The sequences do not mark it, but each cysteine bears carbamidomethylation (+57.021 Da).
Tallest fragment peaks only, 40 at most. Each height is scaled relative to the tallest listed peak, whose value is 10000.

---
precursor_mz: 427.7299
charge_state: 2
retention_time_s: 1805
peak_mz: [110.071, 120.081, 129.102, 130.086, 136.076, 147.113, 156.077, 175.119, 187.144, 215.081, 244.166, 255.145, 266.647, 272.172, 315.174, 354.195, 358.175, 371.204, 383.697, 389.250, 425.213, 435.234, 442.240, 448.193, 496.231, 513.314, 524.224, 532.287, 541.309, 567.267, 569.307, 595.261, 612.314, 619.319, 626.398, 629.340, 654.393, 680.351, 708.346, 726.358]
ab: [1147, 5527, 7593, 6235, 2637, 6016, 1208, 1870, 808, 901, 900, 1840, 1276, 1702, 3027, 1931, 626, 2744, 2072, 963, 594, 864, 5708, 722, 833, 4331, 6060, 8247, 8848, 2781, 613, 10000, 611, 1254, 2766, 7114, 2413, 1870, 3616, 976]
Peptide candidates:
1) KE(-h2o)HM(ox)ALK: outside chance, 35%
2) KE(-h2o)HM(ox)AIK: outside chance, 35%
3) KE(-h2o)H(ox)MALK: outside chance, 5%
Measured neutral mass: 853.445 Da
Interpreted peaks under the best match: b5 595.261 | y1-H2O 129.102 | y1-NH3 130.086 | b4 524.224 | y1 147.113 | b6 708.346 | a5 567.267 | a6 680.351 | immonium H 110.071 | y6 726.358 | a4 496.231

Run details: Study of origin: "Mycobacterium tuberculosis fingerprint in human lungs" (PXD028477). Species in the dataset: Homo sapiens and Mycobacterium tuberculosis H37Rv. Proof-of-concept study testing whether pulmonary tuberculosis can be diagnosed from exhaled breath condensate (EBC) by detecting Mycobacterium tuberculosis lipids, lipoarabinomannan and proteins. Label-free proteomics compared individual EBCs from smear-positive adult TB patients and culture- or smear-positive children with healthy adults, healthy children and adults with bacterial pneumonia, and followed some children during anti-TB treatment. Sample details: material: exhaled breath condensate; extract: total protein, trypsin digest. The proteins underwent trypsin digestion. The instrument used was Q Exactive HF-X.